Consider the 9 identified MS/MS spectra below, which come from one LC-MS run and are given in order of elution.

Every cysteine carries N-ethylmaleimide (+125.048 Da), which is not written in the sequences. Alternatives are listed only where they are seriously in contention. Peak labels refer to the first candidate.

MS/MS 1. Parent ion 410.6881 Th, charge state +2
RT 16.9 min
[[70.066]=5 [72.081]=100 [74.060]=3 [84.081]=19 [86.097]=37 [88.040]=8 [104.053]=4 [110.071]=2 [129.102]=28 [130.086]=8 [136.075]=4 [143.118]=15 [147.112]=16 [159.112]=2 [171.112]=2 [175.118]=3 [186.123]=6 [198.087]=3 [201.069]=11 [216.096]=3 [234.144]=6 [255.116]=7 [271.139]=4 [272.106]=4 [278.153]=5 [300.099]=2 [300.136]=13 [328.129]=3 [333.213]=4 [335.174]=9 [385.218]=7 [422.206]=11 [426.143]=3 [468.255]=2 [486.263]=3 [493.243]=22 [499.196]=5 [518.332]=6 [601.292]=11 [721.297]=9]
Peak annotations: [(147.112, "y1+"), (278.153, "y2+"), (335.174, "y3+"), (422.206, "y4+"), (493.243, "y5+"), (721.297, "y6+"), (328.129, "b2+"), (129.102, "y1-H2O+"), (130.086, "y1-NH3+"), (300.136, "a2+"), (198.087, "int(ASG-H2O)"), (216.096, "int(ASG)"), (272.106, "int(CA-CO)"), (300.099, "int(CA)"), (72.081, "immonium V"), (84.081, "immonium K-NH3"), (104.053, "immonium M")]
ID: VCASGMK
Estimated confidence: high, 99%
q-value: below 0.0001
Another precursor seems to contribute: RIDTDLGKVSK (3+, m/z 411.24): y2+ 234.144, y3+ 333.213, b3+ 385.218, b4+ 486.263, y5+ 518.332, b5+ 601.292

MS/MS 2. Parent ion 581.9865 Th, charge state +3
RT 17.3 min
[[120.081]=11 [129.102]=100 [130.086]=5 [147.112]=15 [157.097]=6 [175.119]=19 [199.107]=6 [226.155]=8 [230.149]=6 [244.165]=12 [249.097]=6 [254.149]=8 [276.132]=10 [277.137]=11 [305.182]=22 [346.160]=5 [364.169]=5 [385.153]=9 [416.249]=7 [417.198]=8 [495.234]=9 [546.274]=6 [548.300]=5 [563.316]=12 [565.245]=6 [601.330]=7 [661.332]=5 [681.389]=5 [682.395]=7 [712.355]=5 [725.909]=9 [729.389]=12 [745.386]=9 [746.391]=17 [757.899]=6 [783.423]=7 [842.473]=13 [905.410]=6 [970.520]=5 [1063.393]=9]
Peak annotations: [(147.112, "y1+"), (244.165, "y2+"), (601.330, "y5+"), (729.389, "y6+"), (842.473, "y7+"), (970.520, "y8+"), (757.899, "y13++"), (548.300, "y14+++"), (230.149, "b2+"), (661.332, "b6+"), (129.102, "y1-H2O+"), (130.086, "y1-NH3+"), (226.155, "y2-H2O+"), (712.355, "y6-NH3+")]
ID: TKAM[Oxidation]VNLQIQKDNPK
Estimated confidence: high, 99%
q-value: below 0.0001

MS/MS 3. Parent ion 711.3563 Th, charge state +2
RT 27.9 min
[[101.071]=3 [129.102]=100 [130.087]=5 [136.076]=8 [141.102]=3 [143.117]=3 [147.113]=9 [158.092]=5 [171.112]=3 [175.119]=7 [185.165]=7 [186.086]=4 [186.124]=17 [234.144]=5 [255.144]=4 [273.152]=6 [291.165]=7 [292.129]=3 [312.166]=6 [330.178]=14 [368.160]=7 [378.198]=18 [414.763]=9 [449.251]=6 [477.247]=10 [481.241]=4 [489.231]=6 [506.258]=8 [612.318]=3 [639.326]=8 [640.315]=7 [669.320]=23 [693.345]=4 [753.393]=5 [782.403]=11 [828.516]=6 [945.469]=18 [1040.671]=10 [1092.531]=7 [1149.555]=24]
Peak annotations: [(147.113, "y1+"), (234.144, "y2+"), (291.165, "y3+"), (378.198, "y4+"), (506.258, "y5+"), (669.320, "y6+"), (782.403, "y7+"), (945.469, "y8+"), (1092.531, "y9+"), (1149.555, "y10+"), (639.326, "y11++"), (273.152, "b3+"), (330.178, "b4+"), (477.247, "b5+"), (640.315, "b6+"), (753.393, "b7+"), (129.102, "y1-H2O+"), (130.087, "y1-NH3+"), (489.231, "y5-NH3+"), (255.144, "b3-H2O+"), (312.166, "b4-H2O+"), (449.251, "a5+"), (186.124, "int(GK)"), (292.129, "int(YQ)"), (368.160, "int(GFY)"), (481.241, "int(GFYI)"), (101.071, "immonium Q"), (136.076, "immonium Y")]
ID: SGKGFYIYQSGSK
Estimated confidence: high, 99%
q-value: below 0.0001

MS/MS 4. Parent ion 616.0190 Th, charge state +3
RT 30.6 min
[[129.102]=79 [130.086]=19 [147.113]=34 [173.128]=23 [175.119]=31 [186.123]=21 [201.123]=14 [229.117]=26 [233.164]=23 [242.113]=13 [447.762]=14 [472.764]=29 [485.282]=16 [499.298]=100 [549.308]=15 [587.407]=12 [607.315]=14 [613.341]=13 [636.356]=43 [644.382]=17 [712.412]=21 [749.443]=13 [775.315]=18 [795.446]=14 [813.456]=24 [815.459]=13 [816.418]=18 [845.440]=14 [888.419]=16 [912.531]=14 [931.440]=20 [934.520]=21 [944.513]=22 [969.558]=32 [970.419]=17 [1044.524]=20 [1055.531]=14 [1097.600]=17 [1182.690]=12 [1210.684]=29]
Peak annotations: [(175.119, "y1+"), (499.298, "y5+"), (636.356, "y6+"), (749.443, "y7+"), (934.520, "y9+"), (613.341, "b6+"), (712.412, "b7+"), (813.456, "b8+"), (912.531, "b9+"), (1097.600, "b11+"), (549.308, "b11++"), (1210.684, "b12+"), (795.446, "b8-H2O+"), (447.762, "b9-H2O++"), (1182.690, "a12+"), (173.128, "int(VT-CO)"), (201.123, "int(VT)")]
ID: RLQGTGVTVNALHPGVAR
Estimated confidence: fairly high, 90%
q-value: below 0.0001

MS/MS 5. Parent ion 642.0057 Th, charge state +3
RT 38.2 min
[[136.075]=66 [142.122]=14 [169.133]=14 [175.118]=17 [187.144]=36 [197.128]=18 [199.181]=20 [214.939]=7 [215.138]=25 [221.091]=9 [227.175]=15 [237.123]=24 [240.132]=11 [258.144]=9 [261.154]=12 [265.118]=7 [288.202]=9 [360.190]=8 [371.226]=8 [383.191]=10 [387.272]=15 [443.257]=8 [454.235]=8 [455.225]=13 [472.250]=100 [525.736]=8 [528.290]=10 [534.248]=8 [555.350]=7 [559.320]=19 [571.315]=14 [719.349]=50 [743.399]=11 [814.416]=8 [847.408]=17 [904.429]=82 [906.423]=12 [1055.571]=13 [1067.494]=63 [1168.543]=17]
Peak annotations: [(261.154, "y2+"), (472.250, "y4+"), (571.315, "y5+"), (743.399, "y7+"), (258.144, "b2+"), (371.226, "b3+"), (555.350, "b5+"), (454.235, "y4-H2O+"), (455.225, "y4-NH3+"), (240.132, "b2-H2O+"), (383.191, "int(PVAD)")]
ID: EKLIAPVADDETAVPNNK
Estimated confidence: fairly high, 90%
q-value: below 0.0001

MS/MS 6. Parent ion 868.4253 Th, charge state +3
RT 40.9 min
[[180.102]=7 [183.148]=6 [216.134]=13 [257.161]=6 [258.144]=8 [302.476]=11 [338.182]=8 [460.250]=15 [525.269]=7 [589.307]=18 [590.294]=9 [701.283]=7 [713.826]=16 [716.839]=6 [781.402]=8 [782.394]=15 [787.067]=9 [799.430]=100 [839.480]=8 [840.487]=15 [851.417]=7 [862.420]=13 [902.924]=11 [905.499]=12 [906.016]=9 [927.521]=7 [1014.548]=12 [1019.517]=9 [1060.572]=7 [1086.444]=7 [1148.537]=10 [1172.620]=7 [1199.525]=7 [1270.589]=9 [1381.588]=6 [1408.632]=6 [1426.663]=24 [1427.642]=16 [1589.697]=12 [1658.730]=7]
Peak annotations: [(460.250, "y4+"), (799.430, "y7+"), (927.521, "y8+"), (1014.548, "y9+"), (589.307, "y10++"), (787.067, "y19+++"), (1019.517, "b8+"), (1148.537, "b9+"), (1426.663, "b11+"), (713.826, "b11++"), (1589.697, "b12+"), (902.924, "b14++"), (257.161, "y2-H2O+"), (258.144, "y2-NH3+"), (782.394, "y7-NH3+"), (1408.632, "b11-H2O+"), (1658.730, "b13-H2O+"), (862.420, "precursor-H2O+++"), (216.134, "int(SK)"), (525.269, "int(PIEGQ)")]
ID: EDYKVRIDEYDYSKPIEGQQK
Estimated confidence: fairly high, 90%
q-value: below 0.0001

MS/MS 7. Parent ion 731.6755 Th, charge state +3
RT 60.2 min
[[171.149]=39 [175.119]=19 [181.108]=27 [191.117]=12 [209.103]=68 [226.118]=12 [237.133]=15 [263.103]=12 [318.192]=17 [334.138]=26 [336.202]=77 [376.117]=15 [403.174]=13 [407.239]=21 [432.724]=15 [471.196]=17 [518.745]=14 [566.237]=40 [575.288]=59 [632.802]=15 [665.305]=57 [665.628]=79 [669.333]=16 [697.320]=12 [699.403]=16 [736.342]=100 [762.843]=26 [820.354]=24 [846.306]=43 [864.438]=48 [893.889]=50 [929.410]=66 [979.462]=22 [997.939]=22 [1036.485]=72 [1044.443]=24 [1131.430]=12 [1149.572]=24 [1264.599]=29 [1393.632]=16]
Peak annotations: [(175.119, "y1+"), (403.174, "y2+"), (566.237, "y3+"), (665.305, "y4+"), (736.342, "y5+"), (864.438, "y6+"), (432.724, "y6++"), (979.462, "y7+"), (1036.485, "y8+"), (518.745, "y8++"), (1149.572, "y9+"), (575.288, "y9++"), (1264.599, "y10+"), (632.802, "y10++"), (1393.632, "y11+"), (697.320, "y11++"), (762.843, "y12++"), (820.354, "y13++"), (893.889, "y14++"), (997.939, "y16++"), (665.628, "y16+++"), (336.202, "b3+"), (407.239, "b4+"), (669.333, "b6+"), (929.410, "b8+"), (1044.443, "b9+"), (318.192, "b3-H2O+"), (171.149, "a2+"), (181.108, "int(HA-CO)"), (209.103, "int(HA)"), (237.133, "int(VH)"), (263.103, "int(FD)"), (334.138, "int(AFD)"), (376.117, "int(DME)"), (471.196, "int(HAFD)")]
ID: VVHAFDMEDLGDKAVYCR
Estimated confidence: high, 99%
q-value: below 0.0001

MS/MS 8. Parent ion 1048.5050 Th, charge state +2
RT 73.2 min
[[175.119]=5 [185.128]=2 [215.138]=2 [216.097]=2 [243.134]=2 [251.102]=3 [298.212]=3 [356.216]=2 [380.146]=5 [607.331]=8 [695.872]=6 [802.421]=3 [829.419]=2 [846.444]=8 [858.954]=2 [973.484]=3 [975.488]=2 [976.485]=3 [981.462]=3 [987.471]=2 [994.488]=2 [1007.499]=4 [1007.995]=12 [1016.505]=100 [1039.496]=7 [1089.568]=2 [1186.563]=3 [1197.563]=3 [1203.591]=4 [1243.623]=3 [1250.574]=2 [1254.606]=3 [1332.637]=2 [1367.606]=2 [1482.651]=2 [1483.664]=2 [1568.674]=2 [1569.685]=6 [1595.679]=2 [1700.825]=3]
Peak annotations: [(175.119, "y1+"), (1250.574, "y10+"), (846.444, "b7+"), (975.488, "b8+"), (1203.591, "b10+"), (1332.637, "b11+"), (829.419, "b7-NH3+"), (1186.563, "b10-NH3+"), (1016.505, "precursor-CH4SO++"), (1039.496, "precursor-H2O++"), (976.485, "b8+ isotope")]
ID: NFSLRIDEVEEM[Oxidation]LTNNR
Estimated confidence: fairly high, 90%
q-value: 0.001

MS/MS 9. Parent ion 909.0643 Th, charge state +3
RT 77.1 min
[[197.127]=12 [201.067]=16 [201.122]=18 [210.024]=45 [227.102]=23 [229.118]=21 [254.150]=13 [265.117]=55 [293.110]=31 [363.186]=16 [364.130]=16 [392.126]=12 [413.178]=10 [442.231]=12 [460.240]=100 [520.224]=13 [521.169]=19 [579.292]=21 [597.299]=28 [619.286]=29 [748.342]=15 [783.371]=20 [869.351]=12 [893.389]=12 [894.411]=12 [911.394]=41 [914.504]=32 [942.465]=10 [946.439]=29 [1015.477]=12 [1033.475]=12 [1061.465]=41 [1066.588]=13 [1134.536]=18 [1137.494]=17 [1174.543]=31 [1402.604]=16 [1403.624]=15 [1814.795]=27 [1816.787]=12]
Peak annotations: [(363.186, "y3+"), (460.240, "y4+"), (597.299, "y5+"), (783.371, "y6+"), (946.439, "y7+"), (1061.465, "y8+"), (1174.543, "y9+"), (1402.604, "y10+"), (1814.795, "y13+"), (293.110, "b2+"), (521.169, "b3+"), (911.394, "b6+"), (1137.494, "b8+"), (442.231, "y4-H2O+"), (579.292, "y5-H2O+"), (893.389, "b6-H2O+"), (265.117, "a2+"), (197.127, "int(VP)"), (201.122, "int(LD-CO)"), (227.102, "int(PE)"), (229.118, "int(LD)"), (364.130, "int(CY-CO)"), (392.126, "int(CY)"), (413.178, "int(PEW)"), (520.224, "int(CYK)"), (619.286, "int(CYKV)"), (869.351, "int(PEWCLD)")]
ID: YECYKVPEWCLDYWHPSEK
Estimated confidence: high, 99%
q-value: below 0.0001

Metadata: Organism: Rattus norvegicus. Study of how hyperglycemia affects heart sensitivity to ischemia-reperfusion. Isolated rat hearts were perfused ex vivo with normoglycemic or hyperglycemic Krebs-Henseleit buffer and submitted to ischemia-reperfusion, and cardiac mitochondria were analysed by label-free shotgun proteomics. Experimental condition: material: cardiac mitochondria; treatment: ex vivo ischemia-reperfusion; medium: hyperglycemic Krebs-Henseleit buffer. The digest was prepared with trypsin. Data acquired on Q Exactive HF.